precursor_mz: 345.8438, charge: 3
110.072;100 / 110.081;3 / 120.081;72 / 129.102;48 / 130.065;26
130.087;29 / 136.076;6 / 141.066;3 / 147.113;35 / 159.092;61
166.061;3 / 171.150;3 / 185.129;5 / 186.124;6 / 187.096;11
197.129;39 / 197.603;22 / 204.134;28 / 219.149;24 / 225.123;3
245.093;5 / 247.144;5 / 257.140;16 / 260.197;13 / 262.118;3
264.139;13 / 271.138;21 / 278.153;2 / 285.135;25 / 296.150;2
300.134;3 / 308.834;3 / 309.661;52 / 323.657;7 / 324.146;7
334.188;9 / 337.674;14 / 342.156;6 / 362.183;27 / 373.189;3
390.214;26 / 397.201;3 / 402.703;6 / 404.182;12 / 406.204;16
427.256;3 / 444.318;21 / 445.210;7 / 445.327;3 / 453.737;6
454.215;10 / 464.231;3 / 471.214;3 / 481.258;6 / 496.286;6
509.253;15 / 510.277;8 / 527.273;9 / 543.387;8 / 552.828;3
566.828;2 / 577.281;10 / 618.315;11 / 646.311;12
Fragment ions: 110.072 (imm H), 120.081 (imm F), 129.102 (y1-18), 130.087 (y1-17), 147.113 (y1), 159.092 (imm W), 186.124 (y2-18), 187.096 (y3-17^2), 197.129 (a2), 204.134 (y2), 225.123 (b2), 257.140 (int HF-28), 264.139 (y4^2), 271.138 (y6^3), 285.135 (int HF), 296.150 (int HW-28), 308.834 (y7^3), 323.657 (b5^2), 324.146 (int HW), 334.188 (a3), 337.674 (y5^2), 362.183 (b3), 373.189 (y3-17), 390.214 (y3), 406.204 (y6^2), 445.210 (b7^2), 471.214 (int FHW), 481.258 (a4), 509.253 (b4), 527.273 (y4), 618.315 (a5), 646.311 (b5)
Sequence: (pyro)-QLHFHWGK
Estimated probability: 99%
Competing matches: none found
Calculated monoisotopic mass: 1034.5086 Da | Share of listed intensity explained: 70% | Bond coverage: 7 of 7 | Measured neutral mass: 1034.510 Da | Stretches of unproven order: none

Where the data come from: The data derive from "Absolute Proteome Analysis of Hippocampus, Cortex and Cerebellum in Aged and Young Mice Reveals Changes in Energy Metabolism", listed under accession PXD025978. The sample analysed here came from Mus musculus. Experimental condition: strain: C57BL/10J; extract: SDS lysate, MED FASP LysC and trypsin digest. Proteolysis was carried out with trypsin. Instrument: Q Exactive HF (fragmentation by HCD).